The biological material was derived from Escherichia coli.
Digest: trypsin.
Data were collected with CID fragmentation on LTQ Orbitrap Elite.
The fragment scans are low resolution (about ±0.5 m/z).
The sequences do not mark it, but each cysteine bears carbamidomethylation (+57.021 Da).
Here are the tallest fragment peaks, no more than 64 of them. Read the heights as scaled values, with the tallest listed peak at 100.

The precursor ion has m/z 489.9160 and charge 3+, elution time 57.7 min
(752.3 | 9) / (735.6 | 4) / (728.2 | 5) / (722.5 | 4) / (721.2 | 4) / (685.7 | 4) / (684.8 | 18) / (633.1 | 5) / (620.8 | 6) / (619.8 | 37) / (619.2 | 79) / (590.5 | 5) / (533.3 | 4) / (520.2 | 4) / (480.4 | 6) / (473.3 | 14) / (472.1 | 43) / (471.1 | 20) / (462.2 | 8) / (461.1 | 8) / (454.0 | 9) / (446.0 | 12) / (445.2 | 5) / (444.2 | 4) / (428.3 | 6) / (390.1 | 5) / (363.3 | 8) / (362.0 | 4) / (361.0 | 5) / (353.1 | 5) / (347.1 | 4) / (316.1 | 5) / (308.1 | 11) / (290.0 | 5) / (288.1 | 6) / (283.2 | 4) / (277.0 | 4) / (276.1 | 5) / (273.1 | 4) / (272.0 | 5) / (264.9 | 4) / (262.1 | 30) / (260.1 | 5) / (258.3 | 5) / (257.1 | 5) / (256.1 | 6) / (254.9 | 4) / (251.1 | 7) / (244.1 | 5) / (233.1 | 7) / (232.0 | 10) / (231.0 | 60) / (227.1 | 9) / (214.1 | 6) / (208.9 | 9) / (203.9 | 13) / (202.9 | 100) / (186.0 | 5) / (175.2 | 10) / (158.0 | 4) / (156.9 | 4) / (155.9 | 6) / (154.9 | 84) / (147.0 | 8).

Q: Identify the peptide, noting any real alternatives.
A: {"VMGDGERQFSTLK": "almost certain"}

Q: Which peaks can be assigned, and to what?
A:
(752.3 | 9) n/a / (735.6 | 4) n/a / (728.2 | 5) n/a / (722.5 | 4) n/a / (721.2 | 4) n/a / (685.7 | 4) n/a / (684.8 | 18) y_12²⁺ / (633.1 | 5) n/a / (620.8 | 6) n/a / (619.8 | 37) n/a / (619.2 | 79) y_11²⁺ / (590.5 | 5) n/a / (533.3 | 4) y_9²⁺ / (520.2 | 4) n/a / (480.4 | 6) n/a / (473.3 | 14) n/a / (472.1 | 43) n/a / (471.1 | 20) n/a / (462.2 | 8) n/a / (461.1 | 8) n/a / (454.0 | 9) n/a / (446.0 | 12) n/a / (445.2 | 5) n/a / (444.2 | 4) n/a / (428.3 | 6) n/a / (390.1 | 5) n/a / (363.3 | 8) n/a / (362.0 | 4) n/a / (361.0 | 5) n/a / (353.1 | 5) n/a / (347.1 | 4) n/a / (316.1 | 5) n/a / (308.1 | 11) n/a / (290.0 | 5) n/a / (288.1 | 6) b_3 / (283.2 | 4) n/a / (277.0 | 4) n/a / (276.1 | 5) n/a / (273.1 | 4) n/a / (272.0 | 5) n/a / (264.9 | 4) n/a / (262.1 | 30) n/a / (260.1 | 5) n/a / (258.3 | 5) n/a / (257.1 | 5) n/a / (256.1 | 6) n/a / (254.9 | 4) n/a / (251.1 | 7) n/a / (244.1 | 5) n/a / (233.1 | 7) n/a / (232.0 | 10) n/a / (231.0 | 60) b_2 / (227.1 | 9) n/a / (214.1 | 6) n/a / (208.9 | 9) n/a / (203.9 | 13) n/a / (202.9 | 100) a_2 / (186.0 | 5) n/a / (175.2 | 10) n/a / (158.0 | 4) n/a / (156.9 | 4) n/a / (155.9 | 6) n/a / (154.9 | 84) n/a / (147.0 | 8) y_1.